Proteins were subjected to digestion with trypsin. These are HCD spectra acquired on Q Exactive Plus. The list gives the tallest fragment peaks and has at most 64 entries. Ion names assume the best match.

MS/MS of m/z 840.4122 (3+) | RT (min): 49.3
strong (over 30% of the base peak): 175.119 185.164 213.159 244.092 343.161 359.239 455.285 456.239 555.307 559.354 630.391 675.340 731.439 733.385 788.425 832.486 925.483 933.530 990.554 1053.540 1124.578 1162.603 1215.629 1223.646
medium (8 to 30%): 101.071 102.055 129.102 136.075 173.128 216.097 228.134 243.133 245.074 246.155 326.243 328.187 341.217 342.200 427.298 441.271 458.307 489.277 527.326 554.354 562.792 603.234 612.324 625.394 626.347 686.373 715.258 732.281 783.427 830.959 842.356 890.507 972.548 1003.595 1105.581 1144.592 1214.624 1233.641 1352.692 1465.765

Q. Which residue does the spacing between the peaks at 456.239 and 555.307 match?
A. The match is valine (V): gap 99.068, residue mass 99.068.

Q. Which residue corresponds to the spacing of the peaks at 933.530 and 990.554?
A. With a residue mass of 57.021, glycine (G) matches the gap of 57.024.

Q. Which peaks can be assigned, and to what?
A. 175.12 y1 +R, 246.16 y2 +A, 359.24 y3 +L, 458.31 y4 +V, 559.35 y5 +T, 630.39 y6 +A, 731.44 y7 +T, 832.49 y8 +T, 933.53 y9 +T, 990.55 y10 +G, 1105.58 y11 +D, 1162.60 y12 +G, 1233.64 y13 +A, 213.16 b2 +LV, 341.22 b3 +Q, 456.24 b4 +D, 555.31 b5 +V, 626.35 b6 +A, 972.55 y10-H2O, 1144.59 y12-H2O, 1215.63 y13-H2O, 185.16 a2, 216.10 internal NT, 228.13 internal VQ, 244.09 internal QD, 343.16 internal VQD, 101.07 imm Q, 102.06 imm E

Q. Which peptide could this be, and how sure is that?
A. LVQDVADNTNESAGDGTTTATVLAR
Chance of being right: 99%